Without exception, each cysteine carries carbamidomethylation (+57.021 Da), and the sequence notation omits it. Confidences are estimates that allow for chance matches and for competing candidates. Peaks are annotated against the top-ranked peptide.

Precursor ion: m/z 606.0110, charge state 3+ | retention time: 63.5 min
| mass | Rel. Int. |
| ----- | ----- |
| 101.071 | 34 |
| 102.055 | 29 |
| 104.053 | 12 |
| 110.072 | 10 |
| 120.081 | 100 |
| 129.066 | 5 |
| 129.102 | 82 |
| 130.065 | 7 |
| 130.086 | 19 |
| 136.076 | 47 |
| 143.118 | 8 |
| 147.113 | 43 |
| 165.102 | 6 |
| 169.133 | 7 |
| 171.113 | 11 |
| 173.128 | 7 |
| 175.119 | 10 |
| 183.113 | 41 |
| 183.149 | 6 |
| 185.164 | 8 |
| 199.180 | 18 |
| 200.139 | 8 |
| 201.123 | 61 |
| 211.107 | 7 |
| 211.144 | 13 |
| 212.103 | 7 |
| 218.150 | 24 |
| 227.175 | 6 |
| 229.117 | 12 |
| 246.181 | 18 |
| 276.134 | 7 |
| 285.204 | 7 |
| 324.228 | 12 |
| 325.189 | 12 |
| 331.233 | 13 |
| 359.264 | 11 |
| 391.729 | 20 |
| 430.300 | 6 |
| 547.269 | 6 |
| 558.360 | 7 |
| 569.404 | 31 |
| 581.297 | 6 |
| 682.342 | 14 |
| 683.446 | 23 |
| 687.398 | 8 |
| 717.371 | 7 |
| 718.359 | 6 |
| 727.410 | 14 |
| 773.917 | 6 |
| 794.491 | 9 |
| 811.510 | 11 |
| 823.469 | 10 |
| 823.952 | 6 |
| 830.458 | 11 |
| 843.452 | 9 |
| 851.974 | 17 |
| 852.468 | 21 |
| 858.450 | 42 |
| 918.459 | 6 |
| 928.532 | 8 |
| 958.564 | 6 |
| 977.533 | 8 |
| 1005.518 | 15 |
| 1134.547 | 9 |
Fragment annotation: y1 +K 147.113 | y2 +V 246.181 | y3 +I 359.264 | y5 +PL 569.404 | y5²⁺ 285.204 | y6 +N 683.446 | y7 +Q 811.510 | y8 +F 958.564 | y13²⁺ 773.917 | y15²⁺ +GV 851.974 | b2 +LG 171.113 | b7 727.410 | b8 +M 858.450 | b9 +F 1005.518 | y1-H2O 129.102 | y1-NH3 130.086 | y15-NH3²⁺ 843.452 | a2 143.118 | a8 830.458 | int(PLI) 324.228 | int(NPL) 325.189 | imm(Q) 101.071 | imm(M) 104.053 | imm(F) 120.081 | y15²⁺ isotope 852.468
Assignment: LGVVRDSMFQNPLIVK (confident)
Modifications: none; Formula: C82H138N22O22S; Precursor mass error: +1.9 ppm; Bond coverage: 11 of 15; Protein match: Cilia- and flagella-associated protein 77 (CFAP77, Q6ZQR2); Organism: Homo sapiens

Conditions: Organism of origin: Homo sapiens. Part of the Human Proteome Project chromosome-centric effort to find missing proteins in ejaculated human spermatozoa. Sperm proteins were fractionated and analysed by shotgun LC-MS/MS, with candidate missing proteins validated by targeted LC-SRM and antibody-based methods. Sample conditions: material: ejaculated spermatozoa. The peptides come from proteins digested with trypsin. Note that fragmentation was by HCD.